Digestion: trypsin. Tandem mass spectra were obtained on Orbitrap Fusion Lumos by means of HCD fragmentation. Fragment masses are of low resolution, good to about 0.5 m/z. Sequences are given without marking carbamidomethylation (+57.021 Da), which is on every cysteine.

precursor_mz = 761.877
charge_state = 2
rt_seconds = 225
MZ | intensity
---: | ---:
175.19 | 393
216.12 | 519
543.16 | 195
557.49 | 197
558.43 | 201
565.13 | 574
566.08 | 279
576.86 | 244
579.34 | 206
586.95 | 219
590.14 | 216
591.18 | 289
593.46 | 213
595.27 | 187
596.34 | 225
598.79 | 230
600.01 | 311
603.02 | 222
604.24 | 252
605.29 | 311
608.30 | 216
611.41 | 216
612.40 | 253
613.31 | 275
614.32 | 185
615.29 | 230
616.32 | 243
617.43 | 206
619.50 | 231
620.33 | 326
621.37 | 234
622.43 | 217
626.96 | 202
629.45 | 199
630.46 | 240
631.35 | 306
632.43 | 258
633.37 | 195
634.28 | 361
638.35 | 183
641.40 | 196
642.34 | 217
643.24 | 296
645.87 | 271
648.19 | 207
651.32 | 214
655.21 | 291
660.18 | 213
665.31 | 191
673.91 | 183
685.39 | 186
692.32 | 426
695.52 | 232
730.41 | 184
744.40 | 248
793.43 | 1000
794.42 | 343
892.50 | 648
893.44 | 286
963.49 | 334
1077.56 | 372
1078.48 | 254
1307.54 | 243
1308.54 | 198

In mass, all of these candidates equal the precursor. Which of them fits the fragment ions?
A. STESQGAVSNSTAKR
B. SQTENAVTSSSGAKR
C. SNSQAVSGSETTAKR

B = SQTENAVTSSSGAKR. How many b and y ions match? 3 for A, 12 for B and 4 for C.

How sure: almost certain
Fragment assignments: 793.43 y8, 892.50 y9, 216.12 b2, 692.32 y7, 175.19 y1, 1077.56 y11, 794.42 y8 isotope, 963.49 y10, 605.29 y6, 631.35 b6, 893.44 y9 isotope, 613.31 b6-H2O, 1078.48 y11 isotope, 1307.54 y13, 1308.54 y13 isotope, 543.16 b5-NH3, 730.41 b7